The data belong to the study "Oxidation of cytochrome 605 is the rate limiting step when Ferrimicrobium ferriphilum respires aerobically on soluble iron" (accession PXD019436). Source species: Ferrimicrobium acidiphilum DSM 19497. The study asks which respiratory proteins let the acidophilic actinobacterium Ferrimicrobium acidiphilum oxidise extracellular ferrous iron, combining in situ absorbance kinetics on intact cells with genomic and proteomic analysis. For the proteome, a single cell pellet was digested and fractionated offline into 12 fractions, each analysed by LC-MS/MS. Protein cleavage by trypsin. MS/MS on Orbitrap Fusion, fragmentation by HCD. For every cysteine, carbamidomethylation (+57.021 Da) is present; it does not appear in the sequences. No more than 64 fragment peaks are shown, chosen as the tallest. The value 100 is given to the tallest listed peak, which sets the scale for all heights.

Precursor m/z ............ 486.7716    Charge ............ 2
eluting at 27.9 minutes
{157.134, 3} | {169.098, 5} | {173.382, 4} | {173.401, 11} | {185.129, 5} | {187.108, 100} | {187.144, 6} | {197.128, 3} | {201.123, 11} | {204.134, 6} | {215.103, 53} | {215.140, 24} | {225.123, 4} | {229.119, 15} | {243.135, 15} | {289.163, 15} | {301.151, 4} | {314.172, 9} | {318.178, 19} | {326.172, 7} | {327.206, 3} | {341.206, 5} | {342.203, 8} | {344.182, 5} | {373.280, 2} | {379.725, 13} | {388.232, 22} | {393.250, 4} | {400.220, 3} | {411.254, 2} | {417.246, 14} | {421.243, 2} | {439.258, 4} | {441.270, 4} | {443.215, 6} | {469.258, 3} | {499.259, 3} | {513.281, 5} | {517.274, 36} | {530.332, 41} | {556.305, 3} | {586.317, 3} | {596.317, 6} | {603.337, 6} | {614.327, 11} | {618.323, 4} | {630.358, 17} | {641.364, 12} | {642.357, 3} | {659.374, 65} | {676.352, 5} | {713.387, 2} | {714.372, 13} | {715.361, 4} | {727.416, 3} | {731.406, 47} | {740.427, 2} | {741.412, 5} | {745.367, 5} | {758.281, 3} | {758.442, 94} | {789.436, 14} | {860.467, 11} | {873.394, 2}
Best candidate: DVVELVNGK (prob. 0.99)
Molecular formula: C42H73N11O15; Cleavages seen: 6 of 8; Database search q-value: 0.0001; Protein match: Outer membrane protein assembly factor BamB (FEAC_29150, A0A0D8FPZ5); Location: 130-138; Measured neutral mass: 971.529 Da
Ion assignments: 187.108 is a2 | 201.123 is int. VE-CO | 204.134 is y2 | 215.103 is b2 | 215.140 is int. EL-CO | 225.123 is int. EL-H2O | 229.119 is int. VE | 243.135 is int. EL | 301.151 is y3-NH3 | 314.172 is b3 | 318.178 is y3 | 327.206 is int. LVN | 342.203 is int. VEL | 379.725 is y7²⁺ | 400.220 is y4-NH3 | 417.246 is y4 | 441.270 is int. VVEL | 443.215 is b4 | 530.332 is y5 | 641.364 is y6-H2O | 659.374 is y6 | 740.427 is y7-H2O | 741.412 is y7-NH3 | 758.442 is y7